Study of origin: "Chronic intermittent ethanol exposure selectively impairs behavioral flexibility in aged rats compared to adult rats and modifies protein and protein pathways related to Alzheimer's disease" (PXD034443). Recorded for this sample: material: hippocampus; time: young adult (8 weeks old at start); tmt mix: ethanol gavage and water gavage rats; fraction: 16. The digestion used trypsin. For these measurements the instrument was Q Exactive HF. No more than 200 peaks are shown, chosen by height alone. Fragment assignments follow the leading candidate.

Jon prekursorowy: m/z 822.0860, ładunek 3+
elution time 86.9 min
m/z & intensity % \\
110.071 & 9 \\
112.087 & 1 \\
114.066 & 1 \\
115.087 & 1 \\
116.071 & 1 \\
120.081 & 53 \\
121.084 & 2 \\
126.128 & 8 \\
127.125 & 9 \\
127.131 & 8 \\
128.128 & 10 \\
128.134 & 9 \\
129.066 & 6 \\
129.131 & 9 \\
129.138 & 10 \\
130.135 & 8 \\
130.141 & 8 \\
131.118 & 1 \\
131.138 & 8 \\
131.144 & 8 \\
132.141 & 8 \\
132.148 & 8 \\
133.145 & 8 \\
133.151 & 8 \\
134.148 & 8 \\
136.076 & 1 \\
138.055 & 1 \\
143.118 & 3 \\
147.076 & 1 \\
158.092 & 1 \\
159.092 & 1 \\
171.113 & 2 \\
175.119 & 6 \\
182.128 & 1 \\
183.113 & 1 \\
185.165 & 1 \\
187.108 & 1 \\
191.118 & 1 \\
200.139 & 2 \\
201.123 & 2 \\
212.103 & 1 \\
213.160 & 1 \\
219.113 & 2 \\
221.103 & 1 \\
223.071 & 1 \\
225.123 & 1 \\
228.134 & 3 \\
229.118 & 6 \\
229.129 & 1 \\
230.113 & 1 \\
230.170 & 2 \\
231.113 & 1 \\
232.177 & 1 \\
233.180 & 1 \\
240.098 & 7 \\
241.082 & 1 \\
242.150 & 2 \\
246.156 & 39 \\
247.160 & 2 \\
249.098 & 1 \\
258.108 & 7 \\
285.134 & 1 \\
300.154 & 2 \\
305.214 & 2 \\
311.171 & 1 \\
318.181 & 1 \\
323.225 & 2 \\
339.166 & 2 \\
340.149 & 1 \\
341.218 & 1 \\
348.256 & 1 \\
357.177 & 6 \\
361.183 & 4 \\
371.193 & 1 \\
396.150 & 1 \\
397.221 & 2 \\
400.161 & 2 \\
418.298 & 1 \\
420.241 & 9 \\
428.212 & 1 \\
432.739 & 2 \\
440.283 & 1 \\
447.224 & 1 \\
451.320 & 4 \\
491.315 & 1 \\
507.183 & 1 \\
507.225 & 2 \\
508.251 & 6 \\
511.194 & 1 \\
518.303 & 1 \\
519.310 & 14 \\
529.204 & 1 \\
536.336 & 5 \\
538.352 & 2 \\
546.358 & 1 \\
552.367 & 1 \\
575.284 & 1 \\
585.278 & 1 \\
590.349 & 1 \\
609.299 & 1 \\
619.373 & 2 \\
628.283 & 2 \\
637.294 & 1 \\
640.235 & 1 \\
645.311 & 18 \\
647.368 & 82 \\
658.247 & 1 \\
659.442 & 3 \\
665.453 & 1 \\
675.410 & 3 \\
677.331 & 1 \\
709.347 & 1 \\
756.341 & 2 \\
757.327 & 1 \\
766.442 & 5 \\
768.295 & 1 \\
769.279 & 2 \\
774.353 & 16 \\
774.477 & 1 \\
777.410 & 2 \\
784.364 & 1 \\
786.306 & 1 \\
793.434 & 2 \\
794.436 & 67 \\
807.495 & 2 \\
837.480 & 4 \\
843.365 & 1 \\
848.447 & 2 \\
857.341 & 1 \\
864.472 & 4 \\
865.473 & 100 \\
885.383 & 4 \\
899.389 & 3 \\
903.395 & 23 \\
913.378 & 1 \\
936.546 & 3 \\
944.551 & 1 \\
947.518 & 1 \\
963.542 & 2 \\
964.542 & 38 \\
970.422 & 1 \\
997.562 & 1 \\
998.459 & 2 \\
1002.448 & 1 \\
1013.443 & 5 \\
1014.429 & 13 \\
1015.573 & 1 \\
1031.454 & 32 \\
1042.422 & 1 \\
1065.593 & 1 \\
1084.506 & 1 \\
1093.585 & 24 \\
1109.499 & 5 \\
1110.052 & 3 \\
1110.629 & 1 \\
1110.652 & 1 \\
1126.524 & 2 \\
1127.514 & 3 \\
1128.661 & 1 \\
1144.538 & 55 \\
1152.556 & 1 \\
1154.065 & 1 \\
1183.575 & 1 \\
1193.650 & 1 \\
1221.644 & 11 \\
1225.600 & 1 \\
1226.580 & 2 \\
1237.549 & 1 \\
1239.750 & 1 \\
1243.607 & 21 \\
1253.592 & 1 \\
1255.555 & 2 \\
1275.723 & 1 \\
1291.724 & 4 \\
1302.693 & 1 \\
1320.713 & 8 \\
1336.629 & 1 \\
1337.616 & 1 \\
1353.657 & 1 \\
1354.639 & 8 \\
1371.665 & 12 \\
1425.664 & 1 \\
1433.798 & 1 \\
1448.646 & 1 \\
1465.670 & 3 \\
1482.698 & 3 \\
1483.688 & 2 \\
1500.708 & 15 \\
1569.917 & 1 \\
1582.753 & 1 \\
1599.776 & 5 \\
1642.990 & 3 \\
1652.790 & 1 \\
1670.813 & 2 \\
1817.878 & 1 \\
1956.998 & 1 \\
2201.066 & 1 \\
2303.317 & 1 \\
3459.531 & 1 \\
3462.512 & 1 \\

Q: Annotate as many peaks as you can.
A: 175.119 y1; 246.156 y2; 361.183 y3; 508.251 y4; 645.311 y5; 774.353 y6; 903.395 y7; 1031.454 y8; 1144.538 y9; 1243.607 y10; 1371.665 y11; 1500.708 y12; 1599.776 y13; 1670.813 y14; 1817.878 y15; 420.241 b1; 519.310 b2; 647.368 b3; 794.436 b4; 865.473 b5; 964.542 b6; 1093.585 b7; 1221.644 b8; 1320.713 b9; 1433.798 b10; 1956.998 b14; 1110.052 b16^2; 158.092 y1-NH3; 229.129 y2-NH3; 628.283 y5-NH3; 756.341 y6-H2O; 757.327 y6-NH3; 885.383 y7-H2O; 1013.443 y8-H2O; 1014.429 y8-NH3; 507.225 y8-H2O^2; 1126.524 y9-H2O; 1127.514 y9-NH3; 1225.600 y10-H2O; 1226.580 y10-NH3; 1353.657 y11-H2O; 1354.639 y11-NH3; 677.331 y11-H2O^2; 1482.698 y12-H2O; 1582.753 y13-NH3; 1652.790 y14-H2O; 777.410 b4-NH3; 848.447 b5-NH3; 947.518 b6-NH3; 1302.693 b9-H2O; 2201.066 b16-H2O; 491.315 a2; 619.373 a3; 766.442 a4; 837.480 a5; 936.546 a6; 1065.593 a7; 1193.650 a8; 143.118 int AV-CO; 171.113 int AV; 185.165 int VL-CO; 191.118 int FA-CO; 200.139 int VQ-CO; 201.123 int VE-CO; 213.160 int VL; 219.113 int FA; 228.134 int VQ; 229.118 int VE; 230.113 int EQ-CO; 240.098 int EQ-H2O; 242.150 int LQ; 258.108 int EQ; 285.134 int HF; 300.154 int AVE; 318.181 int FAV; 339.166 int VEQ-H2O; 341.218 int QVL; 357.177 int VEQ; 371.193 int LQE; 396.150 int EEH; 400.161 int HFD; 428.212 int AVEQ; 447.224 int FAVE; 529.204 int EHFD; 110.071 imm(H); 112.087 imm(R-NH3); 120.081 imm(F); 305.214 tag ion; 126.128 reporter ion; 127.125 reporter ion; 127.131 reporter ion; 128.128 reporter ion; 128.134 reporter ion; 129.131 reporter ion; 129.138 reporter ion; 130.135 reporter ion; 130.141 reporter ion; 131.138 reporter ion; 131.144 reporter ion; 132.141 reporter ion; 132.148 reporter ion; 133.145 reporter ion; 133.151 reporter ion; 134.148 reporter ion; 121.084 imm(F) isotope; 247.160 y2 isotope; 1483.688 y12-H2O isotope

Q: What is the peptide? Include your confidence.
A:
- [TMTpro]-DVQFAVEQVLQEEHFDAR (prob. 99%)

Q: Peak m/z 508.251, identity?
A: It is y4 at m/z 508.251: the last 4 residues (FDAR), charge 1+.

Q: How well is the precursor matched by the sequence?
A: The error is +0.3 ppm, given a calculated m/z of 822.0858.

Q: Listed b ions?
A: b1, b2, b3, b4, b5, b6, b7, b8, b9, b10, b14 and b16.